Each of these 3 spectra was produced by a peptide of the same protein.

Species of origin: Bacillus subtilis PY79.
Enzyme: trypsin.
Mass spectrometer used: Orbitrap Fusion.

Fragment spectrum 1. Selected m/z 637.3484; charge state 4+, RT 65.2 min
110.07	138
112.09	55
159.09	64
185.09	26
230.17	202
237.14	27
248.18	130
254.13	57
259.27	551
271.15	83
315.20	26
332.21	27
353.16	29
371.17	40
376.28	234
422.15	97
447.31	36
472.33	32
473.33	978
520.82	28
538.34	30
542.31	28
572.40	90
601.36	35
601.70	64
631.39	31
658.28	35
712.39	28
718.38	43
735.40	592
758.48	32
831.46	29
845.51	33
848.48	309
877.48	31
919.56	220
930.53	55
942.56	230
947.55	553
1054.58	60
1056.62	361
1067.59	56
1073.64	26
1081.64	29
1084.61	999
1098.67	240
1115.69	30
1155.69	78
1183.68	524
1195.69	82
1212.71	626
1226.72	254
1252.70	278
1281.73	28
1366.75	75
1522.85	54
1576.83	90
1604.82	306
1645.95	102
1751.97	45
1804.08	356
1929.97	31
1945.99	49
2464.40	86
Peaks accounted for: y1 +K[+229.1629] = 376.28 | y2 +P = 473.33 | y3 +V = 572.40 | y4 +W = 758.48 | y5 +S = 845.51 | y6 +P = 942.56 | y7 +R = 1098.67 | y8 +N = 1212.71 | b4 = 735.40 | b5 +L = 848.48 | b6 +V = 947.55 | b7 +H = 1084.61 | b8 +V = 1183.68 | b11 +C[+47.9847]NR = 1604.82 | y7-NH3 = 1081.64 | y8-NH3 = 1195.69 | b4-NH3 = 718.38 | b5-NH3 = 831.46 | b6-NH3 = 930.53 | b7-NH3 = 1067.59 | a6 = 919.56 | a7 = 1056.62 | a8 = 1155.69 | a11 = 1576.83 | int. PS = 185.09 | int. VH = 237.14 | int. NR = 271.15 | int. PSW-H2O = 353.16 | int. PSW = 371.17 | int. C[+47.9847]NR = 422.15 | immonium H = 110.07 | immonium R-NH3 = 112.09 | immonium W = 159.09 | intact tag = 230.17
Proposed sequence: [+229.1629]-SRFDLVHVC[+47.9847]NRPSWVPK[+229.1629]
Match confidence: 0.90

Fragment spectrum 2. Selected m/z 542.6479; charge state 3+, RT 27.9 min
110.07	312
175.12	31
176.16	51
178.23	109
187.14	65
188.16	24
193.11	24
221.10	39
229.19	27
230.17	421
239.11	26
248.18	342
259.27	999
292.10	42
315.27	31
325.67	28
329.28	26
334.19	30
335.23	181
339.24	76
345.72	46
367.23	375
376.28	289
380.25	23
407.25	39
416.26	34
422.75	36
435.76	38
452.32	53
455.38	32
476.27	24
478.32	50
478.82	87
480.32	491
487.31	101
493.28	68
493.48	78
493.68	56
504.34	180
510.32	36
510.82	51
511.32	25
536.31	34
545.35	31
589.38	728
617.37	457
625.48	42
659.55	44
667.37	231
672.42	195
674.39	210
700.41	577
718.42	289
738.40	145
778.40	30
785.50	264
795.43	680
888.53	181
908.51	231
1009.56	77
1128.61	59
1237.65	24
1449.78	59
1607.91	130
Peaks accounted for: y1 +K[+229.1629] = 376.28 | y2 +Q = 504.34 | y3 +M[+31.9898] = 667.37 | y3 2+ = 334.19 | y4 +A = 738.40 | y5 +G = 795.43 | y6 +L = 908.51 | y7 +T = 1009.56 | b1 +[+229.1629]-H = 367.23 | b2 +L = 480.32 | b3 +H = 617.37 | b4 +T = 718.42 | b5 2+ +L = 416.26 | b6 +G = 888.53 | y2-NH3 = 487.31 | y3-NH3 2+ = 325.67 | y5-NH3 = 778.40 | y8-H2O = 1128.61 | b4-H2O = 700.41 | b5-H2O 2+ = 407.25 | b6-H2O 2+ = 435.76 | a1 = 339.24 | a2 = 452.32 | a3 = 589.38 | int. HT-H2O = 221.10 | int. HT = 239.11 | int. M[+31.9898]Q = 292.10 | immonium H = 110.07 | intact tag = 230.17
Proposed sequence: [+229.1629]-HLHTLGAM[+31.9898]QK[+229.1629]
Match confidence: 0.90

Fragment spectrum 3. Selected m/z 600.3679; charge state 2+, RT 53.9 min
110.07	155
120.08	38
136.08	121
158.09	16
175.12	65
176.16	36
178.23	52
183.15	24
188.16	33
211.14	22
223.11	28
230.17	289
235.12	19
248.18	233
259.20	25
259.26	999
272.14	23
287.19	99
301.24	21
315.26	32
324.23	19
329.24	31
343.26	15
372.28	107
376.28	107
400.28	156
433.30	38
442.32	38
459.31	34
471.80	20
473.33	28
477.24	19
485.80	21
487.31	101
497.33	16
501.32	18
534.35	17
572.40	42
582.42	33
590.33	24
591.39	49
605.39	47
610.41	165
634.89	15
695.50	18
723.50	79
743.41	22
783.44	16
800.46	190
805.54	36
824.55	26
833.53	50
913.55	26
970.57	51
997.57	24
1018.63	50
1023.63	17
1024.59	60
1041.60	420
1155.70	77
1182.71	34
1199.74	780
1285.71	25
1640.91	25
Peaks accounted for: y1 +R = 175.12 | y4 +TSN = 477.24 | y5 +I = 590.33 | y7 +PI = 800.46 | y8 +L = 913.55 | b1 +[+229.1629]-G = 287.19 | b2 +L = 400.28 | b3 +P = 497.33 | b4 +I = 610.41 | b5 +I = 723.50 | b6 +T = 824.55 | y1-NH3 = 158.09 | y2-NH3 = 272.14 | y7-NH3 = 783.44 | a1 = 259.20 | a2 = 372.28 | a4 = 582.42 | a5 = 695.50 | parent = 1199.74 | intact tag = 230.17
Proposed sequence: [+229.1629]-GLPIITSNR
Match confidence: 0.99

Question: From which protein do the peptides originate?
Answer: Spore coat protein SA (cotSA, P46915).

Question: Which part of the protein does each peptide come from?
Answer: SRFDLVHVCNRPSWVPK (78-94), HLHTLGAMQK (244-253), GLPIITSNR (298-306).

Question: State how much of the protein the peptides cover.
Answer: 36 of the 377 residues, or 10%.